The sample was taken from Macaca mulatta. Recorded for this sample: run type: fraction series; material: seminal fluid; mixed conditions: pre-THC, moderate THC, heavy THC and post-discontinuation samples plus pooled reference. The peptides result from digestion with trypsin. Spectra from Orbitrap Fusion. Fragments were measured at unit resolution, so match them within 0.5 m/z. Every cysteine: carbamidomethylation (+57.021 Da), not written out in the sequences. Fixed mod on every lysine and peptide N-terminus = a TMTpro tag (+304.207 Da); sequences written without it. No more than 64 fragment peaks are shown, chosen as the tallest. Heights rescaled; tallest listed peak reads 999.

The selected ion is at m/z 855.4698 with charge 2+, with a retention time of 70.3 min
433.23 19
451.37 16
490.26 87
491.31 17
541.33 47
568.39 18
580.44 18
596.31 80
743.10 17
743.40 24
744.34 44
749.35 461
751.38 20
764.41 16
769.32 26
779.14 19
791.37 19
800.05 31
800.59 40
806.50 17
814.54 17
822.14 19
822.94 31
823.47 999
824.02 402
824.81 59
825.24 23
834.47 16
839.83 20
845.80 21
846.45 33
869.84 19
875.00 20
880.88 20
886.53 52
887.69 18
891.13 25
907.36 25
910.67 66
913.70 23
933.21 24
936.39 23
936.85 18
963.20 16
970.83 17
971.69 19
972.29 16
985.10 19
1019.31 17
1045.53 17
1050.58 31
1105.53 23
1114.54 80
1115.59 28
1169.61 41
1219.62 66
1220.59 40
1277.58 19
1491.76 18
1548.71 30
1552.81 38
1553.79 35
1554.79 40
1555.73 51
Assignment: GAYPLSM[Oxidation]EPIGVR
Est. probability: 90%
Monoisotopic mass: 1708.9143 Da | Explained intensity: 10% | Bond coverage: 2 of 12 | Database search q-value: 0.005 | Order not shown by the fragments: G1-Y3, P4-E8, P9-R13
Identified fragments: {"541.33": "y5", "1114.54": "y10", "596.31": "b3", "1169.61": "b8", "886.53": "y8-H2O", "846.45": "prec-H2O++", "887.69": "y8-H2O 13C", "1115.59": "y10 13C"}